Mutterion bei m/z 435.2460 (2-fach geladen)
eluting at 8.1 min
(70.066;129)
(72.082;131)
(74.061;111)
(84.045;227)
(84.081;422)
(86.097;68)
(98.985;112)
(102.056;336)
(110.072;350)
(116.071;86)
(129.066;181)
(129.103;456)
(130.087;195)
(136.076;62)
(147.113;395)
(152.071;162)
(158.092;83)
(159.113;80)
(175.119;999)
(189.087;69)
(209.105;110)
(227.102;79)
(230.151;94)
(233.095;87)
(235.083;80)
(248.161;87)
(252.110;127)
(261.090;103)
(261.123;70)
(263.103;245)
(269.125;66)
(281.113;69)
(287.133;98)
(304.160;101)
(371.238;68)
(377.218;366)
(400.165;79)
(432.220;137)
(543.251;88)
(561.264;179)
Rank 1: NHVAVTTK, probable
Modified residues: none
Theoretical neutral mass: 868.4767 Da
Mass error: +0.9 ppm
Share of listed intensity explained: 35%
Bonds covered: 3 of 7
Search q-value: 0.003
Protein: Zinc finger protein lin-13 (lin-13, Q11107)
Protein positions: 1921-1928
Taxon: Caenorhabditis elegans
Explained peaks:
m/z 72.082: immonium V
m/z 74.061: immonium T
m/z 84.081: immonium K-NH3
m/z 110.072: immonium H
m/z 129.103: y1-H2O
m/z 130.087: y1-NH3
m/z 147.113: y1
m/z 230.151: y2-H2O
m/z 235.083: b2-NH3
m/z 248.161: y2
m/z 252.110: b2

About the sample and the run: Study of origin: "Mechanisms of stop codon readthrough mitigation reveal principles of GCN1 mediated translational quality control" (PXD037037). Species listed for the study: Caenorhabditis elegans and Homo sapiens. Peptides were generated by digestion with trypsin. Acquisition: HCD on Q Exactive HF.